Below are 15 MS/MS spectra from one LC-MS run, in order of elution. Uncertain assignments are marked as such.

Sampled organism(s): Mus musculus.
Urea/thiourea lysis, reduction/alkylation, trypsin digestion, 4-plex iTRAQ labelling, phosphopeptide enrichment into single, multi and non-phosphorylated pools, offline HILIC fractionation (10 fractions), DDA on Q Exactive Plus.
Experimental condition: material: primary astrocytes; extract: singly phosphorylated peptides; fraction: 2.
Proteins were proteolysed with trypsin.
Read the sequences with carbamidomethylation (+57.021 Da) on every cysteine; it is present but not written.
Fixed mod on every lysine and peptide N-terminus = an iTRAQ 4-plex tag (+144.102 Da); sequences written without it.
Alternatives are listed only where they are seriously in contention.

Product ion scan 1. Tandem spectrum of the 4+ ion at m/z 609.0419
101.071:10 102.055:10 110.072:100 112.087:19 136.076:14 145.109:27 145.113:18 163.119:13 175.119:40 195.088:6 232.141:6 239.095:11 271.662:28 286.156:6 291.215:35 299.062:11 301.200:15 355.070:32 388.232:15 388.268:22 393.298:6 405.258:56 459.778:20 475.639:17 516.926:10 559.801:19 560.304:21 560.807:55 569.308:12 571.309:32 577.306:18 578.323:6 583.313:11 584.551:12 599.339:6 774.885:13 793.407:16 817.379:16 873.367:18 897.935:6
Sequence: RSNS[+79.9663]PENKYSDSTGHNK
Confidence: 75%
Could also be: RS[+79.9663]NSPENKYSDSTGHNK, 15%
Peak identities, taking the likeliest candidate:
110.072,Imm-H
405.258,y2
291.215,y1
571.309,b4-98
271.662,y3^2
145.109,whole tag
112.087,Imm-R-17
388.232,y2-17
136.076,Imm-Y
774.885,b11-98^2
584.551,parent-98^4
102.055,Imm-E
599.339,y4
286.156,b4-98^2

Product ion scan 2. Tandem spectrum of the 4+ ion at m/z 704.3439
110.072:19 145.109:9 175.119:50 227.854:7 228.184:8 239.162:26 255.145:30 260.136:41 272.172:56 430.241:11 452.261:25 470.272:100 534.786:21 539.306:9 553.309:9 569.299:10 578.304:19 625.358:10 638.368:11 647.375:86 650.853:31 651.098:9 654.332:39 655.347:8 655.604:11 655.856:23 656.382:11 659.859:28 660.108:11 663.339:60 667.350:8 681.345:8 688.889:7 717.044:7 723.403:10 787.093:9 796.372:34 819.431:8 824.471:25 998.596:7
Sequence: DLGHNDKSST[+79.9663]PGLKSNT[+79.9663]PTPR
Confidence: 80%
Could also be: DLGHNDKSS[+79.9663]TPGLKSNT[+79.9663]PTPR, 10%; DLGHNDKSST[+79.9663]PGLKSNTPT[+79.9663]PR, 5%
Peak identities, taking the likeliest candidate:
470.272,y4
647.375,y11-98^2
663.339,b5-18
272.172,y2
175.119,y1
260.136,b1
796.372,b6
255.145,y2-17
452.261,y4-18
534.786,b7^2
578.304,b8^2
110.072,Imm-H
430.241,b3
569.299,b8-18^2
145.109,whole tag
553.309,y5-98
681.345,b5
667.350,y6-98

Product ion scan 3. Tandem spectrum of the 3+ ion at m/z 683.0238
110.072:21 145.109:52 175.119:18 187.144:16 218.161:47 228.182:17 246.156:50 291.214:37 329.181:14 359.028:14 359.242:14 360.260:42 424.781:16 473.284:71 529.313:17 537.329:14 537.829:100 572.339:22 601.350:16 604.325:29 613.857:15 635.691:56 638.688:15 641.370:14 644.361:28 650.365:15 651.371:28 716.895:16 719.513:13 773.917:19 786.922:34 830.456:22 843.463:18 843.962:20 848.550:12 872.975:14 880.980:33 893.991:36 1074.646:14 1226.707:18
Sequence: TLNMTTS[+79.9663]PEEKRK
Confidence: 98%
Could also be: -
Peak identities:
537.829,y6^2
473.284,b3
145.109,whole tag
246.156,b1
218.161,a1
360.260,y3^2
291.214,y1
604.325,b4
572.339,y7-98^2
529.313,y6-17^2
424.781,y4^2
650.365,parent-98^3
1074.646,y6
359.242,b2
719.513,y3
848.550,y4

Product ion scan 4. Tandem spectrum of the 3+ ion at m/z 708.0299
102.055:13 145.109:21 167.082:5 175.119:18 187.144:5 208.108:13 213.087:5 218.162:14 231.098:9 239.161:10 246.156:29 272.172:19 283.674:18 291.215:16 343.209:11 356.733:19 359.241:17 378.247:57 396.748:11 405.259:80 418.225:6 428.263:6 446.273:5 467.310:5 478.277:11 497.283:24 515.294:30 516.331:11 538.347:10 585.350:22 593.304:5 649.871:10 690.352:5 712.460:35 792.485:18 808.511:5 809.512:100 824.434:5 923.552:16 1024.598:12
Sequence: TLSS[+79.9663]PTGTETNPPKAPR
Confidence: 85%
Could also be: TLSSPT[+79.9663]GTETNPPKAPR, 5%; TLSSPTGT[+79.9663]ETNPPKAPR, 5%
Peak identities, taking the likeliest candidate:
809.512,y6
405.259,y6^2
712.460,y5
515.294,b4-98
246.156,b1
145.109,whole tag
356.733,y5^2
272.172,y2
792.485,y6-17
175.119,y1
359.241,b2
923.552,y7
218.162,a1
102.055,Imm-E
1024.598,y8
396.748,y6-17^2
343.209,y3
538.347,int PPKA
231.098,int TE
428.263,b3-18
446.273,b3
467.310,int PPK
213.087,int TE-18

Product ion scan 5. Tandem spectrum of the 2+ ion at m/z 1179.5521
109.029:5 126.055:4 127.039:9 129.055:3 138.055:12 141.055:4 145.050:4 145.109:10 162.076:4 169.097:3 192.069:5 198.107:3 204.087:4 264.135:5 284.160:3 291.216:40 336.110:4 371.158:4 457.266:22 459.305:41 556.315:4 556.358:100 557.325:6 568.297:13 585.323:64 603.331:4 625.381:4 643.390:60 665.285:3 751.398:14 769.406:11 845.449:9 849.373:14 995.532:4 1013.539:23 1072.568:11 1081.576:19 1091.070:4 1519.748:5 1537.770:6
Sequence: RSSQPS[+79.9663]PTT[+79.9663]VPASDSPPAK
Confidence: 30%
Could also be: RSSQPS[+79.9663]PT[+79.9663]TVPASDSPPAK, 15%; RSS[+79.9663]QPSPTT[+79.9663]VPASDSPPAK, 15%; RS[+79.9663]SQPSPTT[+79.9663]VPASDSPPAK, 10%; anything else, 30%
Peak identities, taking the likeliest candidate:
556.358,y4
585.323,b4-18
643.390,y5
459.305,y3
291.216,y1
1013.539,y9
457.266,b3-18
849.373,b6-18
769.406,b6-98
145.109,whole tag
845.449,y7
371.158,int PASD
995.532,y9-18
603.331,b4
625.381,y5-18
169.097,int PA

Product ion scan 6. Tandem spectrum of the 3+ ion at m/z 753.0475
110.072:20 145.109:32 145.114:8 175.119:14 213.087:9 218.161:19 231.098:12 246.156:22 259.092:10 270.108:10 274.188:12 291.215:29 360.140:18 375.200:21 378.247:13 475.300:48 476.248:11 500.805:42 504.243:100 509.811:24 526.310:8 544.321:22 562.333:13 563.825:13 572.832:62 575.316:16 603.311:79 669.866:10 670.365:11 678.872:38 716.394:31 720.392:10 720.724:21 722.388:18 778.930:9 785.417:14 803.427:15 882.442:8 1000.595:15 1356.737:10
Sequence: TEEVLSPDGS[+79.9663]PSKSPSK
Confidence: 55%
Could also be: TEEVLSPDGSPS[+79.9663]KSPSK, 30%; TEEVLSPDGSPSKS[+79.9663]PSK, 15%
Peak identities, taking the likeliest candidate:
504.243,b3
603.311,b4
572.832,y9-98^2
475.300,y3
500.805,y7-18^2
678.872,y11-98^2
145.109,whole tag
716.394,b5
291.215,y1
509.811,y7^2
246.156,b1
544.321,y4-18
720.724,parent-98^3+i
375.200,b2
218.161,a1
722.388,y12-98^2
575.316,a4
1000.595,y7-18
803.427,b6
785.417,b6-18
378.247,y2
562.333,y4
231.098,int EE-28
274.188,y1-17
476.248,a3
720.392,parent-98^3
259.092,int EE
1356.737,y11-98
270.108,int PDG
778.930,y13-98^2
213.087,int PD

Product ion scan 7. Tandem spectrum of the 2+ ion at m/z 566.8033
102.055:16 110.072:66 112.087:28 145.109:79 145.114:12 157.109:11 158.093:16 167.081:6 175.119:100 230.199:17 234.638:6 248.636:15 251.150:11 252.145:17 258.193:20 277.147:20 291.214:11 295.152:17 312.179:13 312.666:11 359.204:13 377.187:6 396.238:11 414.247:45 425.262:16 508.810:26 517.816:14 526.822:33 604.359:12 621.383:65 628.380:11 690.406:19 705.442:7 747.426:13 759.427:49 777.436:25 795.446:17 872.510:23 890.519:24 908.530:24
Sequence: LSS[+79.9663]PVLHR
Confidence: 98%
Could also be: -
Peak identities:
175.119,y1
145.109,whole tag
110.072,Imm-H
621.383,y5
414.247,b3-98
112.087,Imm-R-17
777.436,y7-98
258.193,b1
690.406,y6-98
295.152,y2-17
230.199,a1
158.093,y1-17
425.262,y3
517.816,parent-98^2
312.179,y2
604.359,y5-17
157.109,y1-18
251.150,int LH

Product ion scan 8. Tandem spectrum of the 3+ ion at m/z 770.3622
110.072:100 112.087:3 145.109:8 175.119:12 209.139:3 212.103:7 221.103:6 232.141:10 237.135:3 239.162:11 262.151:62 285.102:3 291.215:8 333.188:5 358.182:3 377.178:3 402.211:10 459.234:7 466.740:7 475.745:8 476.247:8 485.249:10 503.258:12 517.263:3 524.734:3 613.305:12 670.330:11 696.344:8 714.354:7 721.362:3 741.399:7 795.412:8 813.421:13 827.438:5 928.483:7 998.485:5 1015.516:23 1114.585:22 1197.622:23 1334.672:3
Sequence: STS[+79.9663]TPNVHM[+15.9949]VSTTLHVDSR
Confidence: 60%
Could also be: STST[+79.9663]PNVHM[+15.9949]VSTTLHVDSR, 35%
Peak identities, taking the likeliest candidate:
110.072,Imm-H
262.151,y2
1197.622,y11-64
1015.516,y9
1114.585,y10
813.421,b7-98
613.305,y5
175.119,y1
503.258,b4-98
402.211,b3-98
232.141,b1
476.247,y4
475.745,b8-98^2
145.109,whole tag
714.354,b6-98
928.483,y8
212.103,int PN
998.485,y9-17
827.438,y7
333.188,b2
377.178,y3
1334.672,y12-64
237.135,int VH
209.139,int VH-28
285.102,int HM[+15.9949]
524.734,b8^2
112.087,Imm-R-17

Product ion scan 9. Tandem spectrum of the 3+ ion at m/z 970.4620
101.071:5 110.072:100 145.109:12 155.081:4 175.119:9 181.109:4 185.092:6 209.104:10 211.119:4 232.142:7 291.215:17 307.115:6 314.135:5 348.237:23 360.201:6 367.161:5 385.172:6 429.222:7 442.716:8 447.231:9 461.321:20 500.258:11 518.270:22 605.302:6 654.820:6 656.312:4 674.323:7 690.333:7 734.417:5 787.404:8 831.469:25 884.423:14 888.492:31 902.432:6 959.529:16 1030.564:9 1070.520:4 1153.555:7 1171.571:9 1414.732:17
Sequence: SQSASS[+79.9663]IDVSTHAPSEAAAGPGSELGK
Confidence: 90%
Could also be: -
Peak identities:
110.072,Imm-H
888.492,y8
831.469,y7
348.237,y2
518.270,b4
461.321,y3
291.215,y1
1414.732,y14
959.529,y9
145.109,whole tag
500.258,b4-18
209.104,int HA
447.231,b3
1030.564,y10
787.404,b7-98
429.222,b3-18
232.142,b1
674.323,b6-98
360.201,b2
385.172,int APSE
902.432,b8-98
185.092,int PS
605.302,b5
734.417,y6
314.135,int PSE
101.071,Imm-Q
155.081,int GP
181.109,int HA-28

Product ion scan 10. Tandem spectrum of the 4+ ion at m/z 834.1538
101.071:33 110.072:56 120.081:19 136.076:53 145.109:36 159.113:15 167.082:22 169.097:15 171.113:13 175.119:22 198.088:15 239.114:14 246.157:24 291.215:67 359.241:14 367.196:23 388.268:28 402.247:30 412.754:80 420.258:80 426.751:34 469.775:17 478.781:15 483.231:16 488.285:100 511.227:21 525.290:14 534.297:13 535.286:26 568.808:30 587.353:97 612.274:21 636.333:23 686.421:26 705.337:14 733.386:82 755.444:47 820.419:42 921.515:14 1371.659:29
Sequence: TLEVVS[+79.9663]PSQSVTGSAGHTPYYQSPTDEK
Confidence: 90%
Could also be: -
Peak identities:
488.285,b3
587.353,b4
733.386,y5
420.258,y2
291.215,y1
110.072,Imm-H
136.076,Imm-Y
755.444,b6-98
820.419,y6
145.109,whole tag
101.071,Imm-Q
402.247,y2-18
1371.659,y10
686.421,b5
535.286,y3
246.157,b1
367.196,y5^2
636.333,y4
239.114,int HT
359.241,b2

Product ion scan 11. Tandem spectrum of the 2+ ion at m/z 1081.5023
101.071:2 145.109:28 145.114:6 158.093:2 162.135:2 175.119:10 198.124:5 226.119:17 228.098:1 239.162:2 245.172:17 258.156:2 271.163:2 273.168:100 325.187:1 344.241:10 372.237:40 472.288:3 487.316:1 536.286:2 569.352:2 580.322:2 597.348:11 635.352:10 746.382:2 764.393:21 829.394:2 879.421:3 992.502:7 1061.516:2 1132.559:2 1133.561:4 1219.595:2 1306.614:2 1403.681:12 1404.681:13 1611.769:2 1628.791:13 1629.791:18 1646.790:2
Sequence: QVPQPSS[+79.9663]ASLDEYTLM[+15.9949]R
Confidence: 30%
Could also be: QVPQPS[+79.9663]SASLDEYTLM[+15.9949]R, 30%; QVPQPSSAS[+79.9663]LDEYTLM[+15.9949]R, 25%; anything else, 15%
Peak identities, taking the likeliest candidate:
273.168,b1
372.237,b2
145.109,whole tag
764.393,y6-64
1629.791,b14-98
226.119,int PQ
245.172,a1
597.348,b4
344.241,a2
175.119,y1
635.352,y5-64
992.502,y8-64
198.124,int PQ-28
879.421,y7-64
472.288,y4-64
1219.595,b10
258.156,y2-64
569.352,a4
101.071,Imm-Q
536.286,y4
158.093,y1-17
580.322,b4-17
325.187,int VPQ

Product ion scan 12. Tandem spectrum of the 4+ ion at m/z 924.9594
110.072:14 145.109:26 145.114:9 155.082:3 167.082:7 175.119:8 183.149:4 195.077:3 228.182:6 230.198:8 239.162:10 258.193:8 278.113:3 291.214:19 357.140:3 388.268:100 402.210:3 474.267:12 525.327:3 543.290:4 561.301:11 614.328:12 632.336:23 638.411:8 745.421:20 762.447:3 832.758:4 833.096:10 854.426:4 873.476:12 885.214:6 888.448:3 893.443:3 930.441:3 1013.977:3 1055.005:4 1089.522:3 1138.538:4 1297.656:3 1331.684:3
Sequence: ISESALQPS[+79.9663]PPPRGDYDDEVFM[+15.9949]KDLHPK
Confidence: 80%
Could also be: ISESALQPSPPPRGDY[+79.9663]DDEVFM[+15.9949]KDLHPK, 10%
Peak identities, taking the likeliest candidate:
388.268,y2
145.109,whole tag
632.336,b5
745.421,b6
291.214,y1
110.072,Imm-H
614.328,b5-18
474.267,b3
873.476,b7
561.301,b4
230.198,a1
638.411,y4
258.193,b1
543.290,b4-18
525.327,y3

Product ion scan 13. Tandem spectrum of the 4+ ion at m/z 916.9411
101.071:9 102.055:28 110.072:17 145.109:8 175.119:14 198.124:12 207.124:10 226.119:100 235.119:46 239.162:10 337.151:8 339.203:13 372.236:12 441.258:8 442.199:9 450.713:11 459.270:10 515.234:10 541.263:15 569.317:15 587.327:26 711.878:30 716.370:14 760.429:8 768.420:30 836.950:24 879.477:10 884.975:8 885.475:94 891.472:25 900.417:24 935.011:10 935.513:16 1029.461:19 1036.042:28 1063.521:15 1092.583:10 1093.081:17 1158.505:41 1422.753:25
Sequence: LNSQES[+79.9663]DEEPQISDVPHISKGDMAAQITTR
Confidence: 99%
Could also be: -
Peak identities:
226.119,int PQ
885.475,y15^2
235.119,int PH
1158.505,b9-98
711.878,y12^2
768.420,y13^2
102.055,Imm-E
1036.042,y18^2
587.327,b4
891.472,y8
1422.753,y12
900.417,b7-98
836.950,y14^2
1029.461,b8-98
1093.081,y19^2+i
110.072,Imm-H
935.513,y16^2+i
569.317,b4-18
1063.521,y10
541.263,int PQISD
716.370,b5
175.119,y1
339.203,int PQI
198.124,int PQ-28
372.236,b2
1092.583,y19^2
459.270,b3
207.124,int PH-28
935.011,y16^2
101.071,Imm-Q
760.429,y7
145.109,whole tag
441.258,b3-18

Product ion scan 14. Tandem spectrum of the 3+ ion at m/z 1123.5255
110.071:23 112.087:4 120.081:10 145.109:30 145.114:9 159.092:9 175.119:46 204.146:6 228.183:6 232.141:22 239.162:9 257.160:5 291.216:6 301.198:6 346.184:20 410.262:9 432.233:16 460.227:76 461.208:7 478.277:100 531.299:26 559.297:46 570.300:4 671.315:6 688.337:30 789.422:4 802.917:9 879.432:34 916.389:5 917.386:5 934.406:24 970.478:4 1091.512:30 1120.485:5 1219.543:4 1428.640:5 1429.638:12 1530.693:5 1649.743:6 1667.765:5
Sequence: SNNVEMDWVLKHTGPNS[+79.9663]PDTANDGFVR
Confidence: 95%
Could also be: -
Peak identities:
478.277,y4
460.227,b3
175.119,y1
559.297,b4
879.432,y8
688.337,b5
1091.512,y10
145.109,whole tag
531.299,a4
934.406,b7
110.071,Imm-H
232.141,b1
346.184,b2
432.233,a3
120.081,Imm-F
802.917,b11^2
410.262,int KH
159.092,Imm-W
204.146,a1
671.315,b5-17
257.160,y2-17
917.386,b7-17
1428.640,y14-98
1120.485,b8
916.389,b7-18
1219.543,b9
112.087,Imm-R-17

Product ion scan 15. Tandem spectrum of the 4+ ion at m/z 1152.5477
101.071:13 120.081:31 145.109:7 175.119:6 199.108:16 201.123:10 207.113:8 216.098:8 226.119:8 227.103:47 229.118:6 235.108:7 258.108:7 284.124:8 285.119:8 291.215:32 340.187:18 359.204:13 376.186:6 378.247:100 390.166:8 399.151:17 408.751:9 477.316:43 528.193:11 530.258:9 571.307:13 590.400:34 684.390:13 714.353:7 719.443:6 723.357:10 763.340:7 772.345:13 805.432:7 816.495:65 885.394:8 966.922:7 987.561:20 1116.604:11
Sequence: NRSS[+79.9663]IHTFM[+15.9949]TQPEYPADDELSQSFLDIQEGNPELVSK
Confidence: 45%
Could also be: NRS[+79.9663]SIHTFM[+15.9949]TQPEYPADDELSQSFLDIQEGNPELVSK, 35%; anything else, 20%
Peak identities, taking the likeliest candidate:
378.247,y2
816.495,y6
227.103,int PE
477.316,y3
590.400,y4
291.215,y1
120.081,Imm-F
987.561,y8
340.187,int PEL
399.151,int PADD
199.108,int PE-28
101.071,Imm-Q
772.345,b11^2
684.390,b5-98
571.307,b4-98
528.193,int PADDE
1116.604,y9
723.357,b11-98^2
201.123,int LS
408.751,y6^2
207.113,int SF-28
885.394,b13^2
216.098,int SQ
390.166,int PEY
284.124,int PAD
226.119,int QP
235.108,int SF
145.109,whole tag
763.340,b11-18^2
258.108,int QE
966.922,b14^2
719.443,y5
376.186,int FLD
229.118,int LD